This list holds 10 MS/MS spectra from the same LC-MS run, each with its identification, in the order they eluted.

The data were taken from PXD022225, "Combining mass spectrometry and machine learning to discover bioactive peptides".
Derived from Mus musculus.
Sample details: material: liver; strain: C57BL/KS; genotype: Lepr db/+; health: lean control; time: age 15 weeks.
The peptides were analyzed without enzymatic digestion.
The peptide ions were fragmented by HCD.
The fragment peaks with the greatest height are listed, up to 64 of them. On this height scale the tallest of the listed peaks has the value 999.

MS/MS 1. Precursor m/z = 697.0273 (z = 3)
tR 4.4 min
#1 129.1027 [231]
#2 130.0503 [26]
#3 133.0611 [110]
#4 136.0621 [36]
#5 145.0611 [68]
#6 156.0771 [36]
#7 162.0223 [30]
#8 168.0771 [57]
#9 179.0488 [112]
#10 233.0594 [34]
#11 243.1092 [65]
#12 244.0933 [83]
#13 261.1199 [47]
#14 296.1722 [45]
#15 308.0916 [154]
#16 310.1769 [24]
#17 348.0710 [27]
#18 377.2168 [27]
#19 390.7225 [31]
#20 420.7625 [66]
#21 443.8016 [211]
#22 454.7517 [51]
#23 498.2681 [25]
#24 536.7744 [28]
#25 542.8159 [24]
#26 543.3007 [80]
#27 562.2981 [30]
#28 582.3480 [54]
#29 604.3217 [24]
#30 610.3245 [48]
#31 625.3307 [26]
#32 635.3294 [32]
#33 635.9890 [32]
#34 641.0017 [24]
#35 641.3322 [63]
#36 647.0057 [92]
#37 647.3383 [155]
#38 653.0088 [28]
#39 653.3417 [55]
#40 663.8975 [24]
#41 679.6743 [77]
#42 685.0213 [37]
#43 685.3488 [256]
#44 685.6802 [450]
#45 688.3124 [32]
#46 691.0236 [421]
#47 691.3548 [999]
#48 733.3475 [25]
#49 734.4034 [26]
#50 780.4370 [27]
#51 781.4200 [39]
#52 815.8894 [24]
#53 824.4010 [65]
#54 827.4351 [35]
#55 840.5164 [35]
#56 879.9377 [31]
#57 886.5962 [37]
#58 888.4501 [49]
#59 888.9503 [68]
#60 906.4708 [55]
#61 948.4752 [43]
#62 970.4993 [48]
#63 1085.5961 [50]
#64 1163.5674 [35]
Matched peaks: 133.0611 y1+, 261.1199 y2+, 733.3475 y7+, 948.4752 y9+, 1163.5674 y11+, 824.4010 y16++, 888.4501 y17++, 635.3294 y18+++, 243.1092 y2-H2O+, 244.0933 y2-NH3+, 815.8894 y16-NH3++, 879.9377 y17-NH3++, 168.0771 b2-H2O+, 296.1722 b3-H2O+, 625.3307 b6-NH3+, 780.4370 b8-H2O+, 781.4200 b8-NH3+, 390.7225 b8-H2O++, 454.7517 b9-H2O++, 498.2681 b10-H2O++, 562.2981 b11-H2O++, 734.4034 b14-NH3++, 827.4351 b16-NH3++, 906.4708 b18-NH3++, 970.4993 b19-NH3++, 691.0236 prec-H2O+++, 691.3548 prec-NH3+++, 888.9503 y17++ 13C
Interpretation: QGKKAEGVQSQSKKGEGTQN
How sure: high
Other possibilities: -
PTMs: none; Explained intensity: 48%; Backbone bonds with an ion: 8 of 19; From protein: Ribosome-binding protein 1 (Rrbp1, Q99PL5)

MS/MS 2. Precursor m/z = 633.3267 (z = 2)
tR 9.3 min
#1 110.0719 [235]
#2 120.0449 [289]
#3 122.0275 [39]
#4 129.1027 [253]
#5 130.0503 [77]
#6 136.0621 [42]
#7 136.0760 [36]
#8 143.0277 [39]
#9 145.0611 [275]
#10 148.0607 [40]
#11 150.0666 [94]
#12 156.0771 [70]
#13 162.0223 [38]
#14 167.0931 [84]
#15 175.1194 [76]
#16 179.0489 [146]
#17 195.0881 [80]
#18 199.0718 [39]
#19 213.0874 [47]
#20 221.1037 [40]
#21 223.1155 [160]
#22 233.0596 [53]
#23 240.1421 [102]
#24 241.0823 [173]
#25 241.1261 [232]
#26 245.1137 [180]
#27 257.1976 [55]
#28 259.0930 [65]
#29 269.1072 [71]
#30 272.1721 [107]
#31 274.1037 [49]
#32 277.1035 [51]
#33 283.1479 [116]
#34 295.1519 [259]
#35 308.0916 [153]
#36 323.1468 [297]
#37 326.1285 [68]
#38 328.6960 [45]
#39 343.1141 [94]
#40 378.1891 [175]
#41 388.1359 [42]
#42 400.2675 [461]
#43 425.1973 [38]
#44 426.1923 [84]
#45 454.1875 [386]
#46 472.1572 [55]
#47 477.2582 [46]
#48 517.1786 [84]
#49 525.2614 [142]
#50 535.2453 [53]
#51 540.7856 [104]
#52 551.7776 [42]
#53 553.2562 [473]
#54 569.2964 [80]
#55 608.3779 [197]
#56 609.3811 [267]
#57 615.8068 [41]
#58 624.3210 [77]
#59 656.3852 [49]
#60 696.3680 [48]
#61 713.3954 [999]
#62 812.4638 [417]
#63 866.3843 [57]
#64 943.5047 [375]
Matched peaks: 175.1194 y1+, 272.1721 y2+, 400.2675 y3+, 713.3954 y6+, 812.4638 y7+, 943.5047 y8+, 540.7856 y9++, 569.2964 y10++, 323.1468 b4+, 454.1875 b5+, 553.2562 b6+, 866.3843 b9+, 696.3680 y6-NH3+, 535.2453 b6-H2O+, 295.1519 a4+, 426.1923 a5+, 525.2614 a6+, 624.3210 prec-H2O++, 167.0931 GH-CO internal, 195.0881 GH internal, 269.1072 HM internal, 326.1285 GHM internal, 425.1973 GHMV internal, 110.0719 immonium H
Interpretation: GAGHMVPTDKPR
How sure: very high
Other possibilities: -
PTMs: none; Explained intensity: 55%; Backbone bonds with an ion: 8 of 11; From protein: Lysosomal protective protein (Ctsa, P16675)

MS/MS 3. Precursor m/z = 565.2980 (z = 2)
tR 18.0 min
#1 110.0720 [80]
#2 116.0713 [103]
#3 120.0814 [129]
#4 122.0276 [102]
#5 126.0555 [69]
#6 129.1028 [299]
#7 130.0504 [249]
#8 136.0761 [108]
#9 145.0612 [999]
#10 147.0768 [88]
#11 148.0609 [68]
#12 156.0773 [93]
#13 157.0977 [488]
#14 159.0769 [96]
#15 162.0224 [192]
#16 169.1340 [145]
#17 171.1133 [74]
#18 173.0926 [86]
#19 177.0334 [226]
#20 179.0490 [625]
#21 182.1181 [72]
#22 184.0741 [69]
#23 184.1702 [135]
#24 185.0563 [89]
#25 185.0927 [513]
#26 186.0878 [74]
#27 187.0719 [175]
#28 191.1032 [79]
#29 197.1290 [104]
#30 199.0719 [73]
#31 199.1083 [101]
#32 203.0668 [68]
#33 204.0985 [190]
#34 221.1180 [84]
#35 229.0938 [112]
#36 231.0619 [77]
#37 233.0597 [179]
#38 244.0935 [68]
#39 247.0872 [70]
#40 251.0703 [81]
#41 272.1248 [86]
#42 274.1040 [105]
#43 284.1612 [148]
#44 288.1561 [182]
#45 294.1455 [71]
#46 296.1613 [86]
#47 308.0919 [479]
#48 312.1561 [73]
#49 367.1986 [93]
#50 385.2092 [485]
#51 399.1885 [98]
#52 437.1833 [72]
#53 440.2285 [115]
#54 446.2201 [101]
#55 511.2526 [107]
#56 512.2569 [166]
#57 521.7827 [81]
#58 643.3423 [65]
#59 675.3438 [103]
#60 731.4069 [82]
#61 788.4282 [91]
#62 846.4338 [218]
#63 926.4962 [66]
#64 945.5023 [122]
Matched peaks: 204.0985 y2+, 731.4069 y8+, 846.4338 y9+, 945.5023 y10+, 521.7827 y11++, 185.0927 b2+, 284.1612 b3+, 399.1885 b4+, 926.4962 b10+, 186.0878 y2-H2O+, 187.0719 y2-NH3+, 512.2569 b11-NH3++, 157.0977 a2+, 272.1248 VDG internal, 312.1561 PVD internal
Interpretation: SPVDGKITGANA
How sure: high
Other possibilities: -
PTMs: none; Explained intensity: 26%; Backbone bonds with an ion: 5 of 11; From protein: EH domain-containing protein 3 (Ehd3, Q9QXY6)

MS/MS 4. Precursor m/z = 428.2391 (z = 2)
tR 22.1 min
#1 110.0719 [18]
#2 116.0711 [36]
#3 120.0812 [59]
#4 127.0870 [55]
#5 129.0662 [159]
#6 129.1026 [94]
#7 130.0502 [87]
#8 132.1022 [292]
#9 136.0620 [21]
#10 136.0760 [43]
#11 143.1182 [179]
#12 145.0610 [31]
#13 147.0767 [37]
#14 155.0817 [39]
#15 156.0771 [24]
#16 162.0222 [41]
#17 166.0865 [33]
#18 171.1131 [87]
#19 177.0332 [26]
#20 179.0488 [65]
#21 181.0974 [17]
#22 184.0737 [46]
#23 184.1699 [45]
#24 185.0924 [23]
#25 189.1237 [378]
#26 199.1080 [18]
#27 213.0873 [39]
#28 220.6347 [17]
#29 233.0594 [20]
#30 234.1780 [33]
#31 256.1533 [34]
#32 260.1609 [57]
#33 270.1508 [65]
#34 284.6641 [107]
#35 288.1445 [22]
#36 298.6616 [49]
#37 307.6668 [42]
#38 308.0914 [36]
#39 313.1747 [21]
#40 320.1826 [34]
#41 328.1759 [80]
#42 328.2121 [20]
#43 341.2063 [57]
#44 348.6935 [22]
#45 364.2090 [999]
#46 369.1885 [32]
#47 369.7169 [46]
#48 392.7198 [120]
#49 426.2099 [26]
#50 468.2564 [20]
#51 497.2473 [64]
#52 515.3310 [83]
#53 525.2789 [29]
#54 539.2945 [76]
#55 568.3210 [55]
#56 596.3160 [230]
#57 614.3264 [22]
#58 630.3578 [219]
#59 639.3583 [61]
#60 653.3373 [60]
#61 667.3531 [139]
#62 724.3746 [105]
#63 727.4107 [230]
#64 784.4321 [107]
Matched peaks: 132.1022 y1+, 189.1237 y2+, 260.1609 y3+, 515.3310 y5+, 630.3578 y6+, 727.4107 y7+, 364.2090 y7++, 784.4321 y8+, 392.7198 y8++, 129.0662 b2+, 497.2473 b5+, 596.3160 b6+, 298.6616 b6++, 667.3531 b7+, 724.3746 b8+, 171.1131 y2-H2O+, 568.3210 a6+, 639.3583 a7+, 127.0870 GP-CO internal, 155.0817 GP internal, 185.0924 PD-CO internal, 213.0873 PD internal, 369.1885 PDR internal, 426.2099 GPDR internal, 468.2564 PDRV internal, 539.2945 PDRVA internal
Interpretation: AGPDRVAGL
How sure: very high
Other possibilities: -
PTMs: none; Explained intensity: 69%; Backbone bonds with an ion: 8 of 8; From protein: Lysine-specific demethylase 5C (Kdm5c, P41230)

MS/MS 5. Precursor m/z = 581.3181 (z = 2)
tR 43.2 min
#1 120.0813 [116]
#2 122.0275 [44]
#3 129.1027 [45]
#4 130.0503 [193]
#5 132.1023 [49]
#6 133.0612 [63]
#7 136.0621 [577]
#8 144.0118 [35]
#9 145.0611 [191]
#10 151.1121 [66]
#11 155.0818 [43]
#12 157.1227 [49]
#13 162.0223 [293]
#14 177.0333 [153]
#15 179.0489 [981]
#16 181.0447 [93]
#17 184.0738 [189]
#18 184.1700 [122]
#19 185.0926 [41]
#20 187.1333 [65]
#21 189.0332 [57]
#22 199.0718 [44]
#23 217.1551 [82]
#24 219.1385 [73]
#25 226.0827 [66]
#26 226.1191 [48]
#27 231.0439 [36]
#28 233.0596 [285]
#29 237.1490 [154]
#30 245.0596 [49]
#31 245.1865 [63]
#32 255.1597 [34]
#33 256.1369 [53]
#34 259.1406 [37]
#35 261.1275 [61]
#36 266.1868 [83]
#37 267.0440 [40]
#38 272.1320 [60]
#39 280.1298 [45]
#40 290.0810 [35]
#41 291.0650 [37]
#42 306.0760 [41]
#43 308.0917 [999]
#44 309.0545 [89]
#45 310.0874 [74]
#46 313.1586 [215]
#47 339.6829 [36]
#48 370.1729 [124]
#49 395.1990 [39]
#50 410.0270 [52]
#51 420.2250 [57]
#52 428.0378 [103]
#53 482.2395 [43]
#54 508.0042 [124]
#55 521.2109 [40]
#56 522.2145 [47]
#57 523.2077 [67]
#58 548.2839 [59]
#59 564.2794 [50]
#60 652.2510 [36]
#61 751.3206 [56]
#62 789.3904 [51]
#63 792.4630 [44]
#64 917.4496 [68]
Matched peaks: 132.1023 y1+, 245.1865 y2+, 792.4630 y7+, 185.0926 b2+, 370.1729 b4+, 564.2794 b6+, 789.3904 b8+, 917.4496 b9+
Interpretation: SPGQPPPQQLL
How sure: high
Other possibilities: -
PTMs: none; Explained intensity: 7%; Backbone bonds with an ion: 6 of 10; From protein: Protein CASC3 (Casc3, Q8K3W3)

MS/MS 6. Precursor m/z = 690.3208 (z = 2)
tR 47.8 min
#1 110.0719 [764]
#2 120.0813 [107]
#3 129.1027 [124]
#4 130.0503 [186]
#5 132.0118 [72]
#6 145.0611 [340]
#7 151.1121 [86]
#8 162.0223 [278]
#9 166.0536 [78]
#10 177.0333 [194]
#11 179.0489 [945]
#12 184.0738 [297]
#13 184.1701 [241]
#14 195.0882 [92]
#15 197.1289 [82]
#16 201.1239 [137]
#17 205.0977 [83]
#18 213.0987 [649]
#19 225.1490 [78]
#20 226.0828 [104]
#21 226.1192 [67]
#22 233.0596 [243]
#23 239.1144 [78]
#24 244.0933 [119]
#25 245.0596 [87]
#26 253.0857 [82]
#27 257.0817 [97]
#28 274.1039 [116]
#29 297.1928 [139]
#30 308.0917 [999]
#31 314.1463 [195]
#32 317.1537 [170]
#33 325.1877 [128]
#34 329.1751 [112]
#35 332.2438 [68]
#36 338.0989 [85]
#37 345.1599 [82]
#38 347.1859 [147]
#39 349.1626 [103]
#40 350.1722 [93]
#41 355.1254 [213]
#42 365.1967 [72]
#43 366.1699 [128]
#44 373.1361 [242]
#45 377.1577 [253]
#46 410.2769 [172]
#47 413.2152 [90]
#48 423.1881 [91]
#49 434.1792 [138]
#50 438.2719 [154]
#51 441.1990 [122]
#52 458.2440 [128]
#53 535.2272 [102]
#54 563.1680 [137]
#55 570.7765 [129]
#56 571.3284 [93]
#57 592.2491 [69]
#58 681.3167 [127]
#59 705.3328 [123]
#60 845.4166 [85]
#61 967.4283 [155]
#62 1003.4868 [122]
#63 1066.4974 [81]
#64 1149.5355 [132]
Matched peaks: 213.0987 y2+, 314.1463 y3+, 413.2152 y4+, 845.4166 y8+, 1003.4868 y10+, 570.7765 y11++, 377.1577 b3+, 434.1792 b4+, 535.2272 b5+, 592.2491 b6+, 705.3328 b7+, 967.4283 b9+, 1066.4974 b10+, 195.0882 y2-H2O+, 1149.5355 b11-H2O+, 349.1626 a3+, 681.3167 prec-H2O++, 110.0719 immonium H, 120.0813 immonium F
Interpretation: [Gln->pyro-Glu]-QQHGTGLFDVTHG
How sure: very high
Other possibilities: -
PTMs: cyclisation to pyroglutamate on the N-terminus; Explained intensity: 31%; Backbone bonds with an ion: 9 of 12

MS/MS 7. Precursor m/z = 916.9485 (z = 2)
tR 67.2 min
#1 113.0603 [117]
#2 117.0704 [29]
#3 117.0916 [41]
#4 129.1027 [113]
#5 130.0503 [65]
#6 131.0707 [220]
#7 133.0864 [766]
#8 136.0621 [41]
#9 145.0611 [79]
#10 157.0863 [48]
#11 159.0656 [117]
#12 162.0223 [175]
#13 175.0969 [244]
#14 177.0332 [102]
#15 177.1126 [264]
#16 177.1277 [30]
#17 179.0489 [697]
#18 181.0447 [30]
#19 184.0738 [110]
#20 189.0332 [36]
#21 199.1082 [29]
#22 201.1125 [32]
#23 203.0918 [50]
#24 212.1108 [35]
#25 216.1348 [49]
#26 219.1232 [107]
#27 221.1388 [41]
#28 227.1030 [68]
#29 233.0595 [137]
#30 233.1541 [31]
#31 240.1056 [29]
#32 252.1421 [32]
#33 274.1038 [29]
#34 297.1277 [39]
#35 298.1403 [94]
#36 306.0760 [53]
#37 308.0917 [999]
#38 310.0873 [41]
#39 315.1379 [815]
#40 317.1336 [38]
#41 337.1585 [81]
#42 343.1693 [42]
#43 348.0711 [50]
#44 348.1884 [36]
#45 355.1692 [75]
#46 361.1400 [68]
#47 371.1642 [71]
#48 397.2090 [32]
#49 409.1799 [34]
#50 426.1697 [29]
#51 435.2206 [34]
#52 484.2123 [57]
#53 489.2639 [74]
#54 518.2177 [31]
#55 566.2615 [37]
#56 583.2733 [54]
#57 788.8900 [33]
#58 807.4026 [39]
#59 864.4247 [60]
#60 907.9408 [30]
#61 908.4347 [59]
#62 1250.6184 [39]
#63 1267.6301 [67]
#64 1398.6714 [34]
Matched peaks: 348.1884 y3+, 435.2206 y4+, 566.2615 y5+, 1250.6184 y11+, 227.1030 b2+, 298.1403 b3+, 397.2090 b4+, 583.2733 b6+, 1267.6301 b12+, 1398.6714 b13+, 807.4026 b15++, 864.4247 b16++, 199.1082 a2+, 907.9408 prec-H2O++, 908.4347 prec-NH3++
Interpretation: PEAVADVRQSVDMSKNS
How sure: high
Other possibilities: -
PTMs: none; Explained intensity: 10%; Backbone bonds with an ion: 9 of 16; From protein: Adrenodoxin, mitochondrial (Fdx1, P46656)

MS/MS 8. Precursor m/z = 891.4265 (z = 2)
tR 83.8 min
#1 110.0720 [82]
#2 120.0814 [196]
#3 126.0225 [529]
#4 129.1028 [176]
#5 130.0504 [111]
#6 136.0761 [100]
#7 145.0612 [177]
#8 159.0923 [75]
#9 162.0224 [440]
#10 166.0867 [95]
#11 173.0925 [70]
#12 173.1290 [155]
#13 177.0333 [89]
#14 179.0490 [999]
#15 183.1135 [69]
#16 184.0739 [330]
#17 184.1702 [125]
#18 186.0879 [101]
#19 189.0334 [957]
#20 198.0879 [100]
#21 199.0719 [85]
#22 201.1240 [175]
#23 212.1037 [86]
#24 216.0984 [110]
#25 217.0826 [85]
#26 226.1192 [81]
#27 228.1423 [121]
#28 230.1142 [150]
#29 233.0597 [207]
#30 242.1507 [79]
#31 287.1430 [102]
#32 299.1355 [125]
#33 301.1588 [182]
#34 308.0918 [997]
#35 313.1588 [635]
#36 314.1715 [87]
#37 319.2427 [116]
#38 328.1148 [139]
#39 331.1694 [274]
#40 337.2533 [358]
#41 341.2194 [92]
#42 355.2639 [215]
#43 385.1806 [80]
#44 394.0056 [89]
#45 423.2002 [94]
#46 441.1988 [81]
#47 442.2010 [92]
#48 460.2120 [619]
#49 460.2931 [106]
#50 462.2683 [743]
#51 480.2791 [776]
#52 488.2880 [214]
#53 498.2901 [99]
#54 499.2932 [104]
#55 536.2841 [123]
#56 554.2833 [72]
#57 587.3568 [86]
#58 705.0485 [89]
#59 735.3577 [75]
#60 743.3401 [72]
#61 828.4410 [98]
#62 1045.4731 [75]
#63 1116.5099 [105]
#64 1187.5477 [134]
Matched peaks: 166.0867 y1+, 186.0879 b2+, 1045.4731 b11+, 1116.5099 b12+, 1187.5477 b13+, 110.0720 immonium H, 120.0814 immonium F, 136.0761 immonium Y
Interpretation: GQYVHTGSSGAAATQSLF
How sure: high
Other possibilities: -
PTMs: none; Explained intensity: 7%; Backbone bonds with an ion: 5 of 17; From protein: Fructose-bisphosphate aldolase B (Aldob, Q91Y97)

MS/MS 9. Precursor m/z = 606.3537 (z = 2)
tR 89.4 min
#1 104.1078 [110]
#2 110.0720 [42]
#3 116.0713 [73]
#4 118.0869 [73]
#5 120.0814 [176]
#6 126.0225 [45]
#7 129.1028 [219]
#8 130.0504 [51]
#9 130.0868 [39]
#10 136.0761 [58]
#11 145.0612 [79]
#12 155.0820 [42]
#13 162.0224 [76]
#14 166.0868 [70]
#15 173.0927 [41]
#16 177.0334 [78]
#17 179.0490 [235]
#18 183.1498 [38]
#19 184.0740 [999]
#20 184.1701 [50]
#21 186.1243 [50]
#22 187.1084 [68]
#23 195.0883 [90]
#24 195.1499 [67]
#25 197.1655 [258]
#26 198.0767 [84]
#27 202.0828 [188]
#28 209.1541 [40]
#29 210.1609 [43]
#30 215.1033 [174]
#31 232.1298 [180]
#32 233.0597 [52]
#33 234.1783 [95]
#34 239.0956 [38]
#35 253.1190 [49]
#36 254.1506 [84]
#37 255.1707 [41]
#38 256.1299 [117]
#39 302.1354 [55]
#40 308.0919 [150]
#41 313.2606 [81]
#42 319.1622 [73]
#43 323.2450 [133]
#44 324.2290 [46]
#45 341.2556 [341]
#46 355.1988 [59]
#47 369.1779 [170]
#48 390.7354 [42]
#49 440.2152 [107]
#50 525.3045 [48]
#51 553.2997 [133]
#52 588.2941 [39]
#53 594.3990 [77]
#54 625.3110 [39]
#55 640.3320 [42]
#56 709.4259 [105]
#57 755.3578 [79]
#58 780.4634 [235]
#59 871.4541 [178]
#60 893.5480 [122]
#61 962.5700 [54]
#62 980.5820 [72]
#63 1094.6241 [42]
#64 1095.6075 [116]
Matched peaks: 118.0869 y1+, 232.1298 y2+, 319.1622 y3+, 871.4541 y9+, 341.2556 b3+, 594.3990 b6+, 709.4259 b7+, 780.4634 b8+, 390.7354 b8++, 893.5480 b9+, 980.5820 b10+, 1094.6241 b11+, 215.1033 y2-NH3+, 302.1354 y3-NH3+, 210.1609 b2-H2O+, 323.2450 b3-H2O+, 324.2290 b3-NH3+, 962.5700 b10-H2O+, 313.2606 a3+, 254.1506 PGV internal, 369.1779 PGVD internal, 440.2152 PGVDA internal, 553.2997 PGVDAL internal
Interpretation: KVLPGVDALSNV
How sure: very high
Other possibilities: -
PTMs: none; Explained intensity: 38%; Backbone bonds with an ion: 7 of 11; From protein: Phosphoglycerate kinase 1 (Pgk1, P09411)

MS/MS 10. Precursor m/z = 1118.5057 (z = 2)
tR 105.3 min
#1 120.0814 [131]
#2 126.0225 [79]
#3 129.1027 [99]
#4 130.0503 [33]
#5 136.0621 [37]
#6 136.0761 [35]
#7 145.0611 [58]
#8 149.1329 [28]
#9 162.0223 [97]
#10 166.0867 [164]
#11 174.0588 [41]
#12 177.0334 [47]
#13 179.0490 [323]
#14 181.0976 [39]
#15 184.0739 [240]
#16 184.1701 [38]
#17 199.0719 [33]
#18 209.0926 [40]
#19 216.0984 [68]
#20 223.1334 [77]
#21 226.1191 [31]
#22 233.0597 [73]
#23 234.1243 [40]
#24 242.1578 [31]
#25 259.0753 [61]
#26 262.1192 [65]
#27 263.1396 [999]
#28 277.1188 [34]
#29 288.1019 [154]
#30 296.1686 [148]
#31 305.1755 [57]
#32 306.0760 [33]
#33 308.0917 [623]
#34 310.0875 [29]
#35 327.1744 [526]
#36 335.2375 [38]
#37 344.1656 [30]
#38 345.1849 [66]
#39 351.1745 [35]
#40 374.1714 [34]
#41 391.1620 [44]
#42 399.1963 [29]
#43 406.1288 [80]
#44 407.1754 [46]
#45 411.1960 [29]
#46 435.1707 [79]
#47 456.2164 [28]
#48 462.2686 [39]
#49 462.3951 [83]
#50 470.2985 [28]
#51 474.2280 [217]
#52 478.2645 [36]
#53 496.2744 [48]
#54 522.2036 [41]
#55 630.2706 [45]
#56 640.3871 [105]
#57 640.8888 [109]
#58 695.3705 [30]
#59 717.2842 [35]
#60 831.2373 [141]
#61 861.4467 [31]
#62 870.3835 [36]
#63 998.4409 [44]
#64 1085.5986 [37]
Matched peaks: 166.0867 y1+, 263.1396 y2+, 174.0588 b1+, 288.1019 b2+, 435.1707 b3+, 522.2036 b4+, 870.3835 b7+, 998.4409 b8+, 374.1714 y3-H2O+, 407.1754 a3+, 391.1620 ENF internal, 120.0814 immonium F, 136.0761 immonium Y
Interpretation: [Acetyl]-MNFSGKYQLQSQENFEPF
How sure: high
Other possibilities: -
PTMs: acetylation on the N-terminus; Explained intensity: 30%; Backbone bonds with an ion: 8 of 17; From protein: Fatty acid-binding protein, liver (Fabp1, P12710)